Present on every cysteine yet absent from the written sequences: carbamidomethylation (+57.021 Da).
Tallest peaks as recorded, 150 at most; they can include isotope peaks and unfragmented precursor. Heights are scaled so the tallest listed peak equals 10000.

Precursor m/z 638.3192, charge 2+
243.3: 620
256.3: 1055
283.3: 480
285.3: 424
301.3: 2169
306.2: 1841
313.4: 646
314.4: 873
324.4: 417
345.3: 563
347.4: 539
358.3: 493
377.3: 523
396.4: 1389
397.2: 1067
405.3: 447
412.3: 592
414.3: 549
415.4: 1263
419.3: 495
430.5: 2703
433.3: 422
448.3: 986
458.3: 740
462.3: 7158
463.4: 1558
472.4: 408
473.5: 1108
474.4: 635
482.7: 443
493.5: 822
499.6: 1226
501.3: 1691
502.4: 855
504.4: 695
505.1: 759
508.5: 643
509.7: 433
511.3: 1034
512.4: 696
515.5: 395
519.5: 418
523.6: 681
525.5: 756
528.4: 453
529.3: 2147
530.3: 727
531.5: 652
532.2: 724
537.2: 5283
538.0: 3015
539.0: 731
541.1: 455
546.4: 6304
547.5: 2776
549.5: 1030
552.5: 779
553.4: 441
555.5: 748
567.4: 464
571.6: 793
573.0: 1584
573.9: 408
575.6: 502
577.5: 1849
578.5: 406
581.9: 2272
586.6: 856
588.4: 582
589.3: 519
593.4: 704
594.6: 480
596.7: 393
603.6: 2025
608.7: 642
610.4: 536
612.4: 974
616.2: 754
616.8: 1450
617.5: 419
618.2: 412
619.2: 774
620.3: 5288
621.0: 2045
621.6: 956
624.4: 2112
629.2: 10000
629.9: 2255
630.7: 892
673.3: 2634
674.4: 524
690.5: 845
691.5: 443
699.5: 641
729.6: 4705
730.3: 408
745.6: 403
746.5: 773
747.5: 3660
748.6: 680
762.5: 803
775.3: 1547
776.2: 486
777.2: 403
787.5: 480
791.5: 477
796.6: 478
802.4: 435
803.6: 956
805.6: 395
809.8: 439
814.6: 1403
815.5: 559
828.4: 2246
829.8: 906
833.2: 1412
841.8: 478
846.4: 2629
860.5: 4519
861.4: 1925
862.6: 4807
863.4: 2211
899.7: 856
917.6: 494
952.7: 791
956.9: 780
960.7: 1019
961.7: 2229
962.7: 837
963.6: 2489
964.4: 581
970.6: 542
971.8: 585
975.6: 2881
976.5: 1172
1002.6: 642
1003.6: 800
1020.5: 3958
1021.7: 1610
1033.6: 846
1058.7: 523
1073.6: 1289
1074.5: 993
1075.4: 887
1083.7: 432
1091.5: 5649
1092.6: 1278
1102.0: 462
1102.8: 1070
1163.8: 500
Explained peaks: y3 = 301.3, y4 = 430.5, y5 = 501.3, y7 = 729.6, y9 = 899.7, b4 = 377.3, b5 = 448.3, b8 = 775.3, b9 = 846.4, b10 = 975.6, y4-H2O = 412.3, y6-H2O = 612.4, b9-H2O or y8 = 828.4, p-H2O 2+ = 629.2, b8 M+1 = 776.2, b10 M+1 = 976.5
Assignment: GDFGAVVEAEPGK
Probability correct: 99%
PTMs: none | Elemental formula: C56H86N14O20 | Calculated mass: 1274.6143 Da | Share of listed intensity explained: 19% | Bonds covered: 6 of 12 | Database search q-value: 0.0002 | Protein: SCP2 domain-containing protein (MXAN_3475, Q1D6Q2) | Position in protein: 32-44 | Protein's organism: Myxococcus xanthus | Order taken from the database: G1-G4, V7-E8, P11-K13

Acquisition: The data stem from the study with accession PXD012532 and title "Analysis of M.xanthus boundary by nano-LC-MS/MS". Sample organism: Myxococcus xanthus DK 1622. Proteomics of Myxococcus xanthus colony boundaries formed between wild-type DK1622 and the incompatible immunity mutant ΔMXAN_0049 on agar plates. Cells from the boundary zone are compared with cells from non-boundary interaction zones (DK1622 against DK1622 and ΔMXAN_0049 against ΔMXAN_0049), with three biological replicates each. Sample conditions: strain: DK1622; material: colony cells from interaction zone; medium: CTT agar (1.5%); pairing: wild type with wild type (non-boundary); genotype: wild type. Proteins were proteolysed with trypsin. Instrument = LTQ Orbitrap Velos; fragmentation = CID. Fragment masses are of low resolution, good to about 0.5 m/z.